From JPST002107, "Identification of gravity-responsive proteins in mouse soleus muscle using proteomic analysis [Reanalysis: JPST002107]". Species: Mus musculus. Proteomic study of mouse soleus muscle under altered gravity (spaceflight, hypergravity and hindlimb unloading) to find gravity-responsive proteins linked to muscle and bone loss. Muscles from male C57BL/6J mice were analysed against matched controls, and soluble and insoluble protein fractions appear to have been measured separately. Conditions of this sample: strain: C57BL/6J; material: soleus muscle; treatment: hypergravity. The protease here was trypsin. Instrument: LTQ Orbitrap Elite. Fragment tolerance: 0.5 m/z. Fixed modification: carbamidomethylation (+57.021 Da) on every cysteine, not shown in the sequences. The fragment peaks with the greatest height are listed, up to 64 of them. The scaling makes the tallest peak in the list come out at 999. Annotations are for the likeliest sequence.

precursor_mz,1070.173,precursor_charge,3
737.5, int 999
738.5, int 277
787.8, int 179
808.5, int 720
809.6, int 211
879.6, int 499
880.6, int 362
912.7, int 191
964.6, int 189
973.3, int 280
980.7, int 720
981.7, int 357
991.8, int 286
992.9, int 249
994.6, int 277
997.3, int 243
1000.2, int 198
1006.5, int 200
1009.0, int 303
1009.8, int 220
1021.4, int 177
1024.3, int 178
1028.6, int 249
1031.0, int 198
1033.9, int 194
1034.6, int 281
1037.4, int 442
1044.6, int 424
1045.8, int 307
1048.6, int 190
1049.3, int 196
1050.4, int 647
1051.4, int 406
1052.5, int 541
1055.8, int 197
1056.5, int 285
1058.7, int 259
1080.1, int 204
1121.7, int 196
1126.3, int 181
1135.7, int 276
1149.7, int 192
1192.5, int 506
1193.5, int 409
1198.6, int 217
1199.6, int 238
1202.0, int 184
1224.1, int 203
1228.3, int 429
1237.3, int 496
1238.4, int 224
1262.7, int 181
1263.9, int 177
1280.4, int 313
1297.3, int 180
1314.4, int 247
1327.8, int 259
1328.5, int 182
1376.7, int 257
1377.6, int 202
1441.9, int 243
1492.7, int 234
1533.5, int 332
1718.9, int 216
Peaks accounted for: y7 at 737.5, y8 +A at 808.5, y9 +A at 879.6, y10 +T at 980.7, y12 +M[Oxidation]A at 1198.6, y13 +E at 1327.8, y14 +N at 1441.9, y19^2+ at 1009.0, y20^2+ +V at 1058.7, b11 at 1376.7, b22^2+ at 1280.4, y11-NH3 at 1034.6, y19-H2O^2+ at 1000.2, b16-H2O^2+ at 997.3, y7 M+1 at 738.5, y8 M+1 at 809.6, y9 M+1 at 880.6, y10 M+1 at 981.7, b11 M+1 at 1377.6
Call: DIKEK[Carbamyl]LCYVALDFENEM[Oxidation]ATAASSSSLEK
Match probability: 0.20
Close rivals: DIK[Carbamyl]EKLCYVALDFENEM[Oxidation]ATAASSSSLEK (prob. 0.15)